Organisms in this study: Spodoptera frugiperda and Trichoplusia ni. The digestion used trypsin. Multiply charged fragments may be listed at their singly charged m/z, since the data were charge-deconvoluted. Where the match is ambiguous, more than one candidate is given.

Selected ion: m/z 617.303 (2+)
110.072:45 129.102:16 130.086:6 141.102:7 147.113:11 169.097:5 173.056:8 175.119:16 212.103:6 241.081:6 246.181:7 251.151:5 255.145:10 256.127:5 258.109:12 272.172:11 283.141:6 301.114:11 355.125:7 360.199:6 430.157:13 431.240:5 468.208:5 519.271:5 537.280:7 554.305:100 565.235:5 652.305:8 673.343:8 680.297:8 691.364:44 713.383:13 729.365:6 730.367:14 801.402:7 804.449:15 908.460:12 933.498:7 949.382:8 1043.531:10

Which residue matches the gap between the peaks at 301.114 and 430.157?
gap=129.043; residue=glutamate (E); residue mass=129.043

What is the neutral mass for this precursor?
Result 1232.591 Da; calc: (m/z − 1.00728) × 2.

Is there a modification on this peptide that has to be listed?
No, nothing to report.

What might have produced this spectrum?
- GDQELHPNAPR - 99%

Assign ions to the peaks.
554.305 y5, 110.072 imm. H, 691.364 y6, 175.119 y1, 804.449 y7, 430.157 b4, 258.109 internal-QE, 301.114 b3, 272.172 y2, 255.145 y2-NH3, 1043.531 y9-H2O, 173.056 b2, 680.297 b6, 652.305 a6, 933.498 y8, 141.102 internal-AP-CO, 537.280 y5-NH3, 212.103 internal-PN, 283.141 internal-PNA, 251.151 internal-LH, 169.097 internal-AP